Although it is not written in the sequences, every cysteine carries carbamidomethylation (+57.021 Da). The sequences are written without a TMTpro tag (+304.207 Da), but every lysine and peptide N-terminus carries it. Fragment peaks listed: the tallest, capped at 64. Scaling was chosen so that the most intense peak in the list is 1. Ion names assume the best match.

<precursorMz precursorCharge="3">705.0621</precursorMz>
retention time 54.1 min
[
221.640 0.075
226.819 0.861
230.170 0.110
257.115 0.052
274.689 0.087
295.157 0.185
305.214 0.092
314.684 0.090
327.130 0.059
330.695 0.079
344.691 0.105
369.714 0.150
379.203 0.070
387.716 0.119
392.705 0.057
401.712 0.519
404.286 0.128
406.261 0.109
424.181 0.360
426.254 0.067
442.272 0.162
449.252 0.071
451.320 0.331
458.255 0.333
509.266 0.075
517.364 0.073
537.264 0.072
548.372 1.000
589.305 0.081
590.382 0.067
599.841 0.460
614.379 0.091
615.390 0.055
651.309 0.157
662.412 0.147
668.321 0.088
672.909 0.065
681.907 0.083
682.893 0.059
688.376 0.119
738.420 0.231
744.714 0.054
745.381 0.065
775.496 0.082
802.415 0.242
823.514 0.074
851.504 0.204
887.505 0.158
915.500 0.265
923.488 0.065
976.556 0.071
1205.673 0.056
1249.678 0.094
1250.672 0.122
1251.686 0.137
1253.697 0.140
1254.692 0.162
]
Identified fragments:
mz,ion
451.320,y1 +K
548.372,y2 +P
274.689,y2(2+)
662.412,y3 +N
775.496,y4 +L
599.841,y8(2+)
442.272,b1 +H
221.640,b1(2+)
589.305,b2 +M[Oxidation]
295.157,b2(2+)
688.376,b3 +V
344.691,b3(2+)
802.415,b4 +N
401.712,b4(2+)
915.500,b5 +L
458.255,b5(2+)
738.420,b4-64
392.705,b4-18(2+)
851.504,b5-64
449.252,b5-18(2+)
887.505,a5
327.130,PND internal
424.181,PPND internal
537.264,PPNDL internal
651.309,PPNDLN internal
305.214,whole tag
Putative peptide: HM[Oxidation]VNLPPNDLNPK
How sure: very strong
Chemical formula: C81[13C]14H155N21[15N]4O26S; Theoretical neutral mass: 2112.1647 Da; Mass error: -0.1 ppm; Share of listed intensity explained: 62%; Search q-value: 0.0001; Source protein: Aminopeptidase (B9G79_06505, A0A1Z3N6X9); Organism: Bdellovibrio bacteriovorus; Precursor neutral mass: 2112.164 Da

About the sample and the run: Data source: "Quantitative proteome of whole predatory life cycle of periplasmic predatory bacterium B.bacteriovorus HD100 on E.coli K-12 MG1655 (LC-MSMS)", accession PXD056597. Species: Bdellovibrio bacteriovorus HD100. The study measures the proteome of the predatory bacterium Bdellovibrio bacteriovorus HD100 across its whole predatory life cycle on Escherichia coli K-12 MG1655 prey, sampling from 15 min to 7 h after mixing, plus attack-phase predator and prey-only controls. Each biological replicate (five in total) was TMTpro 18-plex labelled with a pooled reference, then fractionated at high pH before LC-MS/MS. Sample details: strain: HD100 and K-12 MG1655; material: cell pellet; genotype: wild type; medium: Ca/HEPES buffer. The proteins had been digested by trypsin. Source instrument: Orbitrap Fusion Lumos.